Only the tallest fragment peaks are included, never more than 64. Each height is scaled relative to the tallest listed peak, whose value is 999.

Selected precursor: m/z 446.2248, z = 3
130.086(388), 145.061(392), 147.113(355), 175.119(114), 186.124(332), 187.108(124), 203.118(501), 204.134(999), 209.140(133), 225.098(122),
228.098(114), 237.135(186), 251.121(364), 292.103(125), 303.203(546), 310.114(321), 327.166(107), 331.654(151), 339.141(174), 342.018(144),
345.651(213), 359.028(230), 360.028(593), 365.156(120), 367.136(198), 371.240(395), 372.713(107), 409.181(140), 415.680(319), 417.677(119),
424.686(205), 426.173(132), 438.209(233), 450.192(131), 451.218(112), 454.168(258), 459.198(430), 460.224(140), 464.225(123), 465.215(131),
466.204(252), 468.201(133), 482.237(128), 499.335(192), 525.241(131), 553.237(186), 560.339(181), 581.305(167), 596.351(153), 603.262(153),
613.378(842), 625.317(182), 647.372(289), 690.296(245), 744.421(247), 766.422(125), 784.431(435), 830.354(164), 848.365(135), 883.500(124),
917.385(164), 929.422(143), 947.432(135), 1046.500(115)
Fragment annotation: 147.113 y1, 204.134 y2, 303.203 y3, 560.339 y6, 647.372 y7, 784.431 y8, 883.500 y9, 625.317 y13++, 145.061 b2, 454.168 b5, 553.237 b6, 690.296 b7, 345.651 b7++, 417.677 b9++, 468.201 b10++, 130.086 y1-NH3, 186.124 y2-H2O, 187.108 y2-NH3, 766.422 y8-H2O, 917.385 b10-H2O, 459.198 b10-H2O++, 426.173 a5, 525.241 a6, 310.114 int(GDH), 367.136 int(GGDH), 409.181 int(GDHV)
Potential peptides:
1. SGGDHVHSGTVVGK, probability 0.99
Chemical formula: C55H89N19O20 | Theoretical neutral mass: 1335.6531 Da | Mass error: -0.4 ppm | Explained intensity: 47% | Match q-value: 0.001 | Order not shown by the fragments: G3-H5

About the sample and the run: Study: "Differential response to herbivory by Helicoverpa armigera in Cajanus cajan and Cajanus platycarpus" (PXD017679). Taxon: Cajanus cajan. Conditions of this sample: material: leaf. Protein digestion was performed with trypsin. Spectra from Q Exactive HF.